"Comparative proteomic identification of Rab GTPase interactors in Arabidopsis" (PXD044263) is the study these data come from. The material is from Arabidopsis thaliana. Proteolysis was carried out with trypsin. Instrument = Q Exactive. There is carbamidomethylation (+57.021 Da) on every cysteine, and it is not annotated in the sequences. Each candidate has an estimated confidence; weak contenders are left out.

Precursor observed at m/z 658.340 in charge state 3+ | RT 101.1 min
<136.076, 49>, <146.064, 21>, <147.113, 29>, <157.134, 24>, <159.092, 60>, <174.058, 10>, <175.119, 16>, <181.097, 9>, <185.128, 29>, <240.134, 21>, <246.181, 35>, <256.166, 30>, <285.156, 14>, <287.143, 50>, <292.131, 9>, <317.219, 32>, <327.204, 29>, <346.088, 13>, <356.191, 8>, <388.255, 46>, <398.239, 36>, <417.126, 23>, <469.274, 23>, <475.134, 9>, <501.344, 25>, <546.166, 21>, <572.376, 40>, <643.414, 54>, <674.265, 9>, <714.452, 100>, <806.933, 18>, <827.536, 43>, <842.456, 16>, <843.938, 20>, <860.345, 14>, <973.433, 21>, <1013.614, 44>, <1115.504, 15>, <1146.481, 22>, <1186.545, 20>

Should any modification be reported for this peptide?
Yes. To report: acetylation on the N-terminus.

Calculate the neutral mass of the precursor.
The neutral mass is 1971.998 Da, from (m/z − 1.00728) × 3.

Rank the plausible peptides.
(+42.01)-MIADDDEKWLAAAIAAVK (confident, 99%)

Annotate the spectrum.
146.064,a(1)
147.113,y(1)
157.134,int(IA-28)
159.092,imm(W)
174.058,b(1)
185.128,int(IA)
246.181,y(2)
256.166,int(LAA)
287.143,b(2)
317.219,y(3)
327.204,int(LAAA)
346.088,int(DDD)
388.255,y(4)
417.126,int(ADDD)
475.134,int(DDDE)
501.344,y(5)
572.376,y(6)
643.414,y(7)
714.452,y(8)
827.536,y(9)
843.938,y(16)(2+)
1013.614,y(10)
1146.481,b(9)

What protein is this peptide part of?
Vacuolar protein sorting-associated protein 35C (VPS35C, A8R7K9), residues 1 to 18; it is shared, with other genes numbering 2.

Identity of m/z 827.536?
That peak, m/z 827.536, is y(9): the last 9 residues (LAAAIAAVK), charge 1+.

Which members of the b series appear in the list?
b1, b2 and b9.